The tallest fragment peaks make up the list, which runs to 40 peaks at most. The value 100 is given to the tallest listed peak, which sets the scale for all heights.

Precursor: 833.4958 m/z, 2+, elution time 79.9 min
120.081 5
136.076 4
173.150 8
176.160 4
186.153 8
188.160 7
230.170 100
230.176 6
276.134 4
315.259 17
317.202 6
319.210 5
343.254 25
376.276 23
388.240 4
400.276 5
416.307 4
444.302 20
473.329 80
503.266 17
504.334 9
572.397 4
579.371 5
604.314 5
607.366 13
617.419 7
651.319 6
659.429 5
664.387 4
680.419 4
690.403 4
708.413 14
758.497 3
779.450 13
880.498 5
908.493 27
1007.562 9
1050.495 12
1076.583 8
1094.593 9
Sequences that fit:
1. (tmt)-LTYTAEVSVPK(tmt): secure
Formula: C71[13C]8H130N14[15N]2O22
Calculated mass: 1664.9755 Da
Intensity explained: 77%
Bonds covered: 10 of 10
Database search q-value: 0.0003
Protein: Leukotriene A-4 hydrolase (LTA4H, P09960)
Species: Homo sapiens
Observed mass: 1664.977 Da
Order not fixed by the main ion series: none
Assigned peaks: 136.076 is Imm-Y, 230.170 is cleaved tag, 315.259 is a1, 343.254 is b1, 376.276 is y1, 416.307 is a2, 444.302 is b2, 473.329 is y2, 572.397 is y3, 579.371 is a3, 607.366 is b3, 659.429 is y4, 680.419 is a4, 690.403 is b4-H2O, 708.413 is b4, 758.497 is y5, 779.450 is b5, 880.498 is a6, 908.493 is b6, 1007.562 is b7, 1076.583 is b8-H2O, 1094.593 is b8

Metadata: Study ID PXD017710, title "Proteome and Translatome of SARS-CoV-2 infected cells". In terms of species, the sample is from Homo sapiens. Sample conditions: run type: fraction series; material: cells; fraction: 5. Proteins were cut into peptides with trypsin. Instrument = Q Exactive HF; fragmentation = HCD.